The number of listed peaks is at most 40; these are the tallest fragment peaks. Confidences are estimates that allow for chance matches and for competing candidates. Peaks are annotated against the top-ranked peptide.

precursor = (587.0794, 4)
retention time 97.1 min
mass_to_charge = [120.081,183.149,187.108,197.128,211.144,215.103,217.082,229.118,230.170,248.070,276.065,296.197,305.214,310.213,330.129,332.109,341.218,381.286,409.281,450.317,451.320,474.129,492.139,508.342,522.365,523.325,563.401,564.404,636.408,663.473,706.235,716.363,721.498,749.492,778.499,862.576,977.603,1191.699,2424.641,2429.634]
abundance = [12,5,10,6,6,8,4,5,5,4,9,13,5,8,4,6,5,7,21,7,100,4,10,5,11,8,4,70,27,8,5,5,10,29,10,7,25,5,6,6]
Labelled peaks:
  451.320 y1+
  564.404 y2+
  663.473 y3+
  778.499 y4+
  211.144 b2+
  310.213 b3+
  409.281 b4+
  522.365 b5+
  636.408 b7+
  749.492 b8+
  862.576 b9+
  977.603 b10+
  1191.699 b12+
  183.149 a2+
  381.286 a4+
  721.498 a8+
  187.108 internal DV-CO
  197.128 internal PV
  215.103 internal DV
  217.082 internal SE
  229.118 internal LD
  248.070 internal C[Carbamidomethyl]S
  276.065 internal DC[Carbamidomethyl]
  296.197 internal PVV
  330.129 internal DVD
  332.109 internal SED
  341.218 internal IGGL
  492.139 internal DC[Carbamidomethyl]SE
  523.325 internal PVVIGG
  305.214 intact tag
ID: LPVVIGGLLDVDC[Carbamidomethyl]SEDVIK[TMTpro]
Est. probability: 0.99
PTMs: carbamidomethylation on C13 and a TMTpro tag on K19; Chemical formula: C98[13C]7H178N22[15N]2O33S; Mass error: +0.0 ppm; Explained intensity: 88%; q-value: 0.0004; Taxon: Rattus norvegicus; Observed mass: 2344.288 Da

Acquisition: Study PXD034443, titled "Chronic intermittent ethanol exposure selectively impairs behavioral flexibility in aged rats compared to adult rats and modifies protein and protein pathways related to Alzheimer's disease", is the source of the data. The sample was prepared from Rattus norvegicus. The sample: material: hippocampus; time: young adult (8 weeks old at start); tmt mix: ethanol gavage and water gavage rats; fraction: 23. Digestion was done with trypsin. The peptides were measured on Q Exactive HF.